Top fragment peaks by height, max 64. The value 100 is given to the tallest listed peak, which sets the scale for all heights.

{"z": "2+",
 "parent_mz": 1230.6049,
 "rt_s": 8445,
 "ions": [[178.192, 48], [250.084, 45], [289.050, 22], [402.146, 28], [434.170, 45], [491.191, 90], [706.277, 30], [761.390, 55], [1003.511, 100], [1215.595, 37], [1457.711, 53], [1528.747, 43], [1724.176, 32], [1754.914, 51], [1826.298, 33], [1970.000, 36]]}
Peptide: RFQTIDIEPDIEALLSQGPSC(cam)A
Confidence: very likely, 90%
Modifications: carbamidomethylation on C21 | Calculated mass: 2459.2002 Da | Precursor mass error: -2.0 ppm | Bond coverage: 9 of 21 | Stretches of unproven order: R1-D6, I7-E8, P9-D10, I11-E12, S16-Q17, P19-S20, C21-A22
Labelled peaks:
mz,ion
250.084,y(2)
434.170,y(4)
491.191,y(5)
706.277,y(7)
761.390,b(6)
1003.511,b(8)
1215.595,b(10)
1457.711,b(12)
1528.747,b(13)
1754.914,b(15)
1970.000,b(17)

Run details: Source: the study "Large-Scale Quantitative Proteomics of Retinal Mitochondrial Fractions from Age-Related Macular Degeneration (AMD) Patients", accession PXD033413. This sample is of Homo sapiens origin. Sample conditions: material: retinal pigment epithelium, organelle-enriched fraction; clinical group: no AMD (Minnesota Grading System stage 1). Digestion: trypsin. Spectrometer: Orbitrap Fusion Lumos.